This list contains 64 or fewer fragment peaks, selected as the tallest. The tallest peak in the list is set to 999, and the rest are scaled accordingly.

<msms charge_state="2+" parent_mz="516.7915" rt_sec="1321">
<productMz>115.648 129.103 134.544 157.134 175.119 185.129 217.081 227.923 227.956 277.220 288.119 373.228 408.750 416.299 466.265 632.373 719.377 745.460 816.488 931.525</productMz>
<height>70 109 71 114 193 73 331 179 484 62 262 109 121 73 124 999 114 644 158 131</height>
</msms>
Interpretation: TN[Deamidated]AISEIKR - good
Theoretical neutral mass: 1031.5611 Da | Precursor error: +7.1 ppm | Explained intensity: 75% | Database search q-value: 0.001 | Protein: Drebrin-like protein (Dbnl, Q62418) | Location: 165-173 | Protein's organism: Mus musculus | Precursor neutral mass: 1031.568 Da | Order not fixed by the main ion series: S5-E6, I7-K8
Peaks accounted for:
157.134  internal-AI-28
175.119  y1
185.129  internal-AI
217.081  b2
288.119  b3
373.228  y6^2
408.750  y7^2
416.299  y3
466.265  y8^2
632.373  y5
745.460  y6
816.488  y7
931.525  y8

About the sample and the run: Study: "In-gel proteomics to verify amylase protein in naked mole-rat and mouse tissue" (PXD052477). Species in the dataset: Mus musculus and Heterocephalus glaber. Experimental condition: extract: in-gel tryptic digest. For digestion, trypsin was used. MS/MS on Orbitrap Exploris 480, fragmentation by HCD.